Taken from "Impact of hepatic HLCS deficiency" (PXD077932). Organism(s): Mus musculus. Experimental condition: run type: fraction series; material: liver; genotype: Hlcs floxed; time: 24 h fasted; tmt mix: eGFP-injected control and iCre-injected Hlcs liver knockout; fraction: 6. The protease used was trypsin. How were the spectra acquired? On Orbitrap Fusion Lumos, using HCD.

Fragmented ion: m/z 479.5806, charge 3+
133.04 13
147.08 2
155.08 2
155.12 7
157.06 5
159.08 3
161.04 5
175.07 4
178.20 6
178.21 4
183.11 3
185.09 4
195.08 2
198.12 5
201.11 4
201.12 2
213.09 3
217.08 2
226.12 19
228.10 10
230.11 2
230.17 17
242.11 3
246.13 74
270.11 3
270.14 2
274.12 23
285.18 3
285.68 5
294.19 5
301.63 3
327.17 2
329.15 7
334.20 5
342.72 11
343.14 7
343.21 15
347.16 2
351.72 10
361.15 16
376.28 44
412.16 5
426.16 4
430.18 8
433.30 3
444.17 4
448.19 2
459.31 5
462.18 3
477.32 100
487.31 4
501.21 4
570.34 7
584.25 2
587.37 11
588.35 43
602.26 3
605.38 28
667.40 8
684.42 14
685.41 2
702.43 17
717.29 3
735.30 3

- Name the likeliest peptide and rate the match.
  C(+57.02)LSSATDPQTK(+229.16) [almost certain, 99%]

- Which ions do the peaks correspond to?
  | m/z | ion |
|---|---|
| 133.04 | a1 |
| 147.08 | SS-CO internal |
| 157.06 | SS-H2O internal |
| 159.08 | SA internal |
| 175.07 | SS internal |
| 183.11 | LS-H2O internal |
| 185.09 | DP-CO internal |
| 198.12 | PQ-CO internal |
| 201.12 | LS internal |
| 213.09 | DP internal |
| 217.08 | TD internal |
| 226.12 | PQ internal |
| 230.11 | QT internal |
| 230.17 | intact tag |
| 246.13 | a2 |
| 274.12 | b2 |
| 294.19 | y3-H2O²⁺ |
| 327.17 | PQT internal |
| 342.72 | y4-H2O²⁺ |
| 343.14 | b3-H2O |
| 343.21 | y4-NH3²⁺ |
| 347.16 | SSAT internal |
| 351.72 | y4²⁺ |
| 361.15 | b3 |
| 376.28 | y1 |
| 430.18 | b4-H2O |
| 448.19 | b4 |
| 459.31 | y2-H2O |
| 477.32 | y2 |
| 501.21 | b5-H2O |
| 587.37 | y3-H2O |
| 588.35 | y3-NH3 |
| 602.26 | b6-H2O |
| 605.38 | y3 |
| 684.42 | y4-H2O |
| 685.41 | y4-NH3 |
| 702.43 | y4 |
| 717.29 | b7-H2O |
| 735.30 | b7 |

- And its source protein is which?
  Protein transport protein Sec31A (Sec31a, Q3UPL0), residues 1140 to 1150.

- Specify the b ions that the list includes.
  b2, b3, b4 and b7.

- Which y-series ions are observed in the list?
  y1, y2, y3 and y4.

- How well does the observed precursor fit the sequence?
  Referenced to the computed m/z of 479.5799, the error is +1.4 ppm.